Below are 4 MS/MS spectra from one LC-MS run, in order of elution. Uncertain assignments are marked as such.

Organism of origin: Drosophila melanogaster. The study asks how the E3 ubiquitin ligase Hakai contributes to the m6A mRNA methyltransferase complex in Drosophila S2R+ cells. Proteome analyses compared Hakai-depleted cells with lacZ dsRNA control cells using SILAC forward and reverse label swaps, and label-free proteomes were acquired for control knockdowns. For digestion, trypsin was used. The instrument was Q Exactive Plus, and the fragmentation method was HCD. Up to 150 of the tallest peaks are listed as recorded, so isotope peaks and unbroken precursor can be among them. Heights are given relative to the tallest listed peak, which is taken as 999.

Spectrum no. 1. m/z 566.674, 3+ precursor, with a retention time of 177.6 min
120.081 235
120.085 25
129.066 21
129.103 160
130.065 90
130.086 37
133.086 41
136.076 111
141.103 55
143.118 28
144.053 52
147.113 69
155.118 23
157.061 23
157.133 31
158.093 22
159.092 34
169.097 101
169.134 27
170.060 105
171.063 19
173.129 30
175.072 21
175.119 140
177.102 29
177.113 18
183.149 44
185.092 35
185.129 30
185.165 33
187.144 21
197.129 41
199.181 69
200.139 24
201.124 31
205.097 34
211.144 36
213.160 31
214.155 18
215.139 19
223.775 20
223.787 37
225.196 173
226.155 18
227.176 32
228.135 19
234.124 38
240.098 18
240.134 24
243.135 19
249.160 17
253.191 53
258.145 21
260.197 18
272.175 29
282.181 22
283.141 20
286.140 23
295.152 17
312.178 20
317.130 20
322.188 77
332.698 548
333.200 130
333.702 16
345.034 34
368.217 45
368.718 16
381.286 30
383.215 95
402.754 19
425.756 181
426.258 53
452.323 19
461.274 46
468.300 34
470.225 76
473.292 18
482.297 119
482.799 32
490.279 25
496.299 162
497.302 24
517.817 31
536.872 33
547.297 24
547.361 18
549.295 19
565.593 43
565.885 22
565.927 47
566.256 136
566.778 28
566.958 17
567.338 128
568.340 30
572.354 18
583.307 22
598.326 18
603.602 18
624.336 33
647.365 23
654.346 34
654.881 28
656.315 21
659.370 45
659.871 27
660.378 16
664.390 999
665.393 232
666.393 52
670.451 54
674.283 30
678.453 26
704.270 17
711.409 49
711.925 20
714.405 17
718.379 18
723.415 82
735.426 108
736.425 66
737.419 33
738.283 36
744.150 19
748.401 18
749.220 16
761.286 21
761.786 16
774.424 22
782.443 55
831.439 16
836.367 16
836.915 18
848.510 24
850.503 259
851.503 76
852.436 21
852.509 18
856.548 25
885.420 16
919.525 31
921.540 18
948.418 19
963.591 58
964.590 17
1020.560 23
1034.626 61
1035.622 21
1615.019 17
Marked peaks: y1 at 175.119 | y2 at 312.178 | y3 at 383.215 | y4 at 496.299 | y6 at 664.390 | y6++ at 332.698 | y7 at 735.426 | y7++ at 368.217 | y8 at 848.510 | y10 at 1020.560 | y13++ at 659.370 | y14++ at 723.415 | b2 at 253.191 | b3 at 381.286 | b6 at 678.453 | b8 at 850.503 | b8++ at 425.756 | b9 at 963.591 | b9++ at 482.297 | b10 at 1034.626 | b10++ at 517.817 | y1-NH3 at 158.093 | y2-NH3 at 295.152 | y6-NH3 at 647.365 | y14-H2O++ at 714.405 | b5-H2O at 547.361 | b9-H2O++ at 473.292 | a2 at 225.196 | internal-AP-CO at 141.103 | internal-LA-CO at 157.133 | internal-AP at 169.097 | internal-SI-CO at 173.129 | internal-PS at 185.092 | internal-LA at 185.129 | internal-SI at 201.124 | internal-KP at 226.155 | internal-APA at 240.134 | internal-SIG at 258.145 | internal-LAP at 282.181 | internal-IGD at 286.140 | internal-LAH at 322.188 | internal-PSIGD at 470.225 | internal-PALAH at 490.279 | internal-PSIGDL at 583.307 | y6++ iso1 at 333.200 | y6++ iso2 at 333.702 | y7++ iso1 at 368.718 | b8++ iso1 at 426.258 | b9++ iso1 at 482.799 | y4 iso1 at 497.302 | y13++ iso1 at 659.871 | y13++ iso2 at 660.378 | y6 iso1 at 665.393 | y6 iso2 at 666.393 | y7 iso1 at 736.425 | b8 iso1 at 851.503 | b8 iso2 at 852.509 | b9 iso1 at 964.590 | b10 iso1 at 1035.622
Top candidate: (+26.02)-LIKPSIGDLAPALAHR
Confidence: likely
Lower-ranked matches: none

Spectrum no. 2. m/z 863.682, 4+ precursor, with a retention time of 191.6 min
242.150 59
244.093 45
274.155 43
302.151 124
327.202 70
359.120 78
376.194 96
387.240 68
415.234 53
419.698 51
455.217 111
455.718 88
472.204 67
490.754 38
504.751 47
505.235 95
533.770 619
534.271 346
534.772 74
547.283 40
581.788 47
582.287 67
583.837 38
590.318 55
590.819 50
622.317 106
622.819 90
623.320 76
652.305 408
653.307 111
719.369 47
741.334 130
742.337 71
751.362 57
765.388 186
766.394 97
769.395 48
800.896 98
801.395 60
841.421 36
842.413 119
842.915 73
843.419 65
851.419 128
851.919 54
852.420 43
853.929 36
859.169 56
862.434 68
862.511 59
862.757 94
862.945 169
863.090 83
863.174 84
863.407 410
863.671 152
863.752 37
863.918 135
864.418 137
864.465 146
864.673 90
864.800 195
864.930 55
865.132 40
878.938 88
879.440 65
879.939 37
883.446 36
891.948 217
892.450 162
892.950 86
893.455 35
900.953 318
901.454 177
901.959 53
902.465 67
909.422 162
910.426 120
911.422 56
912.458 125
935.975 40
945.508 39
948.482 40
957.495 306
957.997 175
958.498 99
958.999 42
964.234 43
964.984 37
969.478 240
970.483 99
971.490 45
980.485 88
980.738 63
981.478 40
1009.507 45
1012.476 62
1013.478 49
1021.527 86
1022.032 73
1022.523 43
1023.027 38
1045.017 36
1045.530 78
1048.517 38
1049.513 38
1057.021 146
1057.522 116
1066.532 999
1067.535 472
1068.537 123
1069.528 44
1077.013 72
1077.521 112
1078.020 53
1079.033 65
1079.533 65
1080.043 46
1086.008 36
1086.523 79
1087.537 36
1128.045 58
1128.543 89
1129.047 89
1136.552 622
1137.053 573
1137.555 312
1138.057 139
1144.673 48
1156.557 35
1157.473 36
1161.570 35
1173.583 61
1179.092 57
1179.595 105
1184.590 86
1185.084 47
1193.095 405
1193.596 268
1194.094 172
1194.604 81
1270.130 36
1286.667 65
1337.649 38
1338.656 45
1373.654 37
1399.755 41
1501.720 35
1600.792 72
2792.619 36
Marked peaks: y3 at 376.194 | y4 at 505.235 | y5 at 652.305 | y6 at 765.388 | y7 at 912.458 | y8 at 969.478 | y9 at 1066.532 | y9++ at 533.770 | y10++ at 590.318 | b12 at 1373.654 | b13 at 1501.720 | b13++ at 751.362 | b14 at 1600.792 | b14++ at 800.896 | b15++ at 851.419 | b16++ at 900.953 | b17++ at 957.495 | b18++ at 1021.527 | b19++ at 1079.033 | b20++ at 1136.552 | b21++ at 1193.095 | b23++ at 1270.130 | y9-H2O at 1048.517 | b10-H2O at 1161.570 | b15-H2O++ at 842.413 | b16-H2O++ at 891.948 | b17-H2O++ at 948.482 | b20-NH3++ at 1128.045 | b21-NH3++ at 1184.590 | p-NH3++++ at 859.169 | internal-QL at 242.150 | internal-QD at 244.093 | internal-PGF at 302.151 | internal-QDD at 359.120 | internal-LPGF at 415.234 | internal-LQDD at 472.204 | y9++ iso1 at 534.271 | y9++ iso2 at 534.772 | y10++ iso1 at 590.819 | y5 iso1 at 653.307 | y6 iso1 at 766.394 | b14++ iso1 at 801.395 | b15-H2O++ iso1 at 842.915 | b15-H2O++ iso2 at 843.419 | b15++ iso1 at 851.919 | b15++ iso2 at 852.420 | b16-H2O++ iso1 at 892.450 | b16-H2O++ iso2 at 892.950 | b16-H2O++ iso3 at 893.455 | b16++ iso1 at 901.454 | b16++ iso2 at 901.959 | b16++ iso3 at 902.465 | b17++ iso1 at 957.997 | b17++ iso2 at 958.498 | b17++ iso3 at 958.999 | y8 iso1 at 970.483 | y8 iso2 at 971.490 | b18++ iso1 at 1022.032 | y9-H2O iso1 at 1049.513 | y9 iso1 at 1067.535 | y9 iso2 at 1068.537 | b19++ iso1 at 1079.533 | b19++ iso2 at 1080.043 | b20-NH3++ iso1 at 1128.543 | b20-NH3++ iso2 at 1129.047 | b20++ iso1 at 1137.053 | b20++ iso2 at 1137.555 | b20++ iso3 at 1138.057 | b21-NH3++ iso1 at 1185.084 | b21++ iso1 at 1193.596 | b21++ iso2 at 1194.094 | b21++ iso3 at 1194.604
Top candidate: TNQLQIHNTEGHQVTVLQDDLPGFIFESNR as its M+1 isotope
Confidence: confident
Lower-ranked matches: none
Molecular formula: C150H232N44O50 | Calculated mass: 3449.6964 Da | Explained intensity: 65% | Organism: Drosophila melanogaster | Order taken from the database: T1-H12, S28-R30

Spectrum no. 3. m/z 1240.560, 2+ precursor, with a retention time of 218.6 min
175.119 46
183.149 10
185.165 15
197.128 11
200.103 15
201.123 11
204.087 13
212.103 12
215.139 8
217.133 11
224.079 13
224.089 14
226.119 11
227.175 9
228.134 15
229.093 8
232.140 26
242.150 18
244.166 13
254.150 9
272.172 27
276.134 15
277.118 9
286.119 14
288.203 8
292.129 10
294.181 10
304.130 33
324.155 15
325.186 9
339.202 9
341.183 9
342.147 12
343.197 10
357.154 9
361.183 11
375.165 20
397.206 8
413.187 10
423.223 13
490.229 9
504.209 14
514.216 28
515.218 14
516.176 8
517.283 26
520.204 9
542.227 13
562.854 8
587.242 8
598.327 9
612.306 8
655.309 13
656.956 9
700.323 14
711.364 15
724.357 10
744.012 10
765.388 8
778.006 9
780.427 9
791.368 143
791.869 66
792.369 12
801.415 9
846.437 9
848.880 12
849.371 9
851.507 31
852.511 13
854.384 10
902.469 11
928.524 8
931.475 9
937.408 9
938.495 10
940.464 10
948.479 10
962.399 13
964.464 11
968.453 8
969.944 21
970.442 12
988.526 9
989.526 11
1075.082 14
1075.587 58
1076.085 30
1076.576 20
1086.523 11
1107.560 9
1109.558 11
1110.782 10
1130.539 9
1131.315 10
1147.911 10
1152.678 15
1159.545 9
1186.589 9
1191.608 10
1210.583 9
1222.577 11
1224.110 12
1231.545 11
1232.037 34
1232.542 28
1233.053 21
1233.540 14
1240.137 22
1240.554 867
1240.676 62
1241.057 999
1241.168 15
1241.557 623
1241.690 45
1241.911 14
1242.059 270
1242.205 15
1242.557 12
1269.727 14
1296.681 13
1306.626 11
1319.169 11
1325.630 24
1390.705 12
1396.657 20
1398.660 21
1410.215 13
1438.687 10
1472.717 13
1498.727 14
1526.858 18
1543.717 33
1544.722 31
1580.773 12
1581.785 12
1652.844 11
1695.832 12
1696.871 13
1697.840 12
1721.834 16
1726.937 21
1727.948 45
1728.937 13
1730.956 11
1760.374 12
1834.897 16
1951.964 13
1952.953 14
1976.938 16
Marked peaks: y1 at 175.119 | y2 at 232.140 | y3 at 361.183 | y4 at 517.283 | y12++ at 791.368 | y13++ at 848.880 | y15++ at 969.944 | b2 at 342.147 | b3 at 413.187 | b4 at 542.227 | b5 at 655.309 | y7-NH3 at 962.399 | p-H2O++ at 1231.545 | p-NH3++ at 1232.037 | p++ at 1240.554 | internal-DFIN at 490.229 | y12++ iso1 at 791.869 | y12++ iso2 at 792.369 | y15++ iso1 at 970.442 | p-NH3++ iso1 at 1232.542 | p-NH3++ iso2 at 1233.053 | p++ iso1 at 1241.057 | p++ iso2 at 1241.557 | p++ iso3 at 1242.059
Top candidate: C(+125.05)LAELEDFINEVW(+31.99)EDREGR
Confidence: probable
Lower-ranked matches: none
Molecular formula: C106H158N28O39S | Calculated mass: 2479.0962 Da | Explained intensity: 65% | Organism: Drosophila melanogaster | Order taken from the database: C1-L2, F8-D15

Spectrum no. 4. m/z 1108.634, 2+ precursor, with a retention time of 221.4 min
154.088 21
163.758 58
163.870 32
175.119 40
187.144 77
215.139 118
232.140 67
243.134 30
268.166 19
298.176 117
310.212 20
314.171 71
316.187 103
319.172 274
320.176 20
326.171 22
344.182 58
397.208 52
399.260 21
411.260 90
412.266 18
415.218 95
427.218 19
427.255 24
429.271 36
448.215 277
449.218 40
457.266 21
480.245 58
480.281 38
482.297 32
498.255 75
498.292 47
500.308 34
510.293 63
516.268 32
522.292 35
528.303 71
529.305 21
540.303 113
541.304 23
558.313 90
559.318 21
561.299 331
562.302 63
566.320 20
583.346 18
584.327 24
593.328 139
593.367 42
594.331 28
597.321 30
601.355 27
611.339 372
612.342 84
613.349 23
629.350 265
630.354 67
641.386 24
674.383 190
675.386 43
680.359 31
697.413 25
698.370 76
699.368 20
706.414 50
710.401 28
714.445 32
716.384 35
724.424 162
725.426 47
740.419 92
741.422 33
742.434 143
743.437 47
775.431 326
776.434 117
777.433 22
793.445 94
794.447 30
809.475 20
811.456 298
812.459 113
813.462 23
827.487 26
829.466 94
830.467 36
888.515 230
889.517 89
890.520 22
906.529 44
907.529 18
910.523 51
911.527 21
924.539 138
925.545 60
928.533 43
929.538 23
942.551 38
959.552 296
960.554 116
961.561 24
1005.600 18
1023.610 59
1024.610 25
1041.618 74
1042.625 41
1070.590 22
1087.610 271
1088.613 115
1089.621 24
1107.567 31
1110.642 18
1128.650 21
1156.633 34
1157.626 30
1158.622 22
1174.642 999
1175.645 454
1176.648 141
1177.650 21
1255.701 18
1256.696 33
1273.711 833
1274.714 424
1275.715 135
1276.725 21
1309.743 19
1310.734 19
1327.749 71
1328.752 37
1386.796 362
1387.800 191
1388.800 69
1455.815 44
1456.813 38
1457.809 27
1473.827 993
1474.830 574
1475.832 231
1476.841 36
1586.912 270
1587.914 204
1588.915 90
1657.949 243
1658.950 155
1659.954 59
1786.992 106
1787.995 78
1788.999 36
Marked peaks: y1 at 175.119 | y2 at 232.140 | y3 at 319.172 | y4 at 448.215 | y5 at 561.299 | y6 at 674.383 | y7 at 775.431 | y8 at 888.515 | y9 at 959.552 | y10 at 1087.610 | y11 at 1174.642 | y12 at 1273.711 | y13 at 1386.796 | y14 at 1473.827 | y15 at 1586.912 | y16 at 1657.949 | y17 at 1786.992 | b2 at 215.139 | b3 at 316.187 | b4 at 429.271 | b5 at 558.313 | b6 at 629.350 | b7 at 742.434 | b8 at 829.466 | b9 at 942.551 | b10 at 1041.618 | b11 at 1128.650 | b13 at 1327.749 | y10-NH3 at 1070.590 | y11-H2O at 1156.633 | y12-H2O at 1255.701 | y14-H2O at 1455.815 | b3-H2O at 298.176 | b4-H2O at 411.260 | b5-H2O at 540.303 | b6-H2O at 611.339 | b7-H2O at 724.424 | b8-H2O at 811.456 | b9-H2O at 924.539 | b10-H2O at 1023.610 | b11-H2O at 1110.642 | b13-H2O at 1309.743 | a2 at 187.144 | a6 at 601.355 | internal-LE at 243.134 | internal-LEA at 314.171 | internal-TLE-H2O at 326.171 | internal-TLE at 344.182 | internal-ALTL at 399.260 | internal-TLEA at 415.218 | internal-LEAI at 427.255 | internal-LTLE at 457.266 | y3 iso1 at 320.176 | b4-H2O iso1 at 412.266 | y4 iso1 at 449.218 | b5-H2O iso1 at 541.304 | b5 iso1 at 559.318 | y5 iso1 at 562.302 | b6-H2O iso1 at 612.342 | b6-H2O iso2 at 613.349 | b6 iso1 at 630.354 | y6 iso1 at 675.386 | b7-H2O iso1 at 725.426 | b7 iso1 at 743.437 | y7 iso1 at 776.434 | y7 iso2 at 777.433 | b8-H2O iso1 at 812.459 | b8-H2O iso2 at 813.462 | b8 iso1 at 830.467 | y8 iso1 at 889.517 | y8 iso2 at 890.520 | b9-H2O iso1 at 925.545 | y9 iso1 at 960.554 | y9 iso2 at 961.561 | b10-H2O iso1 at 1024.610 | b10 iso1 at 1042.625 | y10 iso1 at 1088.613 | y10 iso2 at 1089.621 | y11 iso1 at 1175.645 | y11 iso2 at 1176.648 | y11 iso3 at 1177.650 | y12-H2O iso1 at 1256.696 | y12 iso1 at 1274.714 | y12 iso2 at 1275.715 | y12 iso3 at 1276.725 | b13 iso1 at 1328.752 | y13 iso1 at 1387.800 | y13 iso2 at 1388.800 | y14-H2O iso1 at 1456.813 | y14-H2O iso2 at 1457.809 | y14 iso1 at 1474.830 | y14 iso2 at 1475.832 | y14 iso3 at 1476.841 | y15 iso1 at 1587.914 | y15 iso2 at 1588.915 | y16 iso1 at 1658.950 | y16 iso2 at 1659.954 | y17 iso1 at 1787.995 | y17 iso2 at 1788.999
Top candidate: TLTLEAISLVSQALTLLESGR as its M+1 isotope
Confidence: confident
Lower-ranked matches: none
Molecular formula: C97H171N25O33 | Calculated mass: 2214.2471 Da | Explained intensity: 87% | Order taken from the database: T1-L2